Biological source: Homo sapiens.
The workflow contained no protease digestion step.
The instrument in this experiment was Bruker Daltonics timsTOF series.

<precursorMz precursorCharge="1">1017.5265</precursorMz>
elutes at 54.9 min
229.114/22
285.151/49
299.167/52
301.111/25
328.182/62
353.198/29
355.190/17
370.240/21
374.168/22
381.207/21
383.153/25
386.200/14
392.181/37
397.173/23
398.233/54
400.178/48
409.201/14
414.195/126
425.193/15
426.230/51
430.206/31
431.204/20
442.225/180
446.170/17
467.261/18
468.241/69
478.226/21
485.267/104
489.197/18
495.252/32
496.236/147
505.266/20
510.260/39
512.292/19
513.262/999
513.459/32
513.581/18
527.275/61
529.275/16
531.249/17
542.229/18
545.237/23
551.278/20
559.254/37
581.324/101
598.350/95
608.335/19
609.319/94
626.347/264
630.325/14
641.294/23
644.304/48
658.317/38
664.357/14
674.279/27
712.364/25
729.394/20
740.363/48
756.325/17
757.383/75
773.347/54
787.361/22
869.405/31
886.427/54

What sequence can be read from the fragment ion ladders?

Neutral mass 1016.519 Da (precursor m/z 1017.5265, 1+).

The b ladder begins at 1.007 (a proton) and is read from the N-terminus:
b2 229.114: +228.107 = maybe D + L/I, or E + V, or M + P; order not shown
b3 328.182: +99.068 = V
b4 442.225: +114.043 = N
b5 513.262: +71.037 = A
b6 626.347: +113.085 = L/I
b7 757.383: +131.036 = M
b8 886.427: +129.044 = E
Subtract the last b ion from the whole peptide (MH+, less water): 113.09 = L/I

So far the sequence reads [228.107 Da]VNALMEL, with masses in place of the unread parts. Read L as L or I.

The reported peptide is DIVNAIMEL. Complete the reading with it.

228.107 Da is DI, whose residues add up to 228.111.
Peptide mass: 1016.521 Da (calculated).

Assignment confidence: almost certain, 99%
Annotated peaks:
y3	392.181
y4	505.266
b2	229.114
b3	328.182
b4	442.225
b5	513.262
b6	626.347
b7	757.383
b8	886.427
y3-H2O	374.168
b4-NH3	425.193
b5-H2O	495.252
b5-NH3	496.236
b6-H2O	608.335
b6-NH3	609.319
b7-NH3	740.363
b8-NH3	869.405
a5	485.267
a6	598.350
a7	729.394
internal VNA	285.151
internal NAI	299.167
internal IVNA	398.233
internal NAIM	430.206
internal NAIM 13C	431.204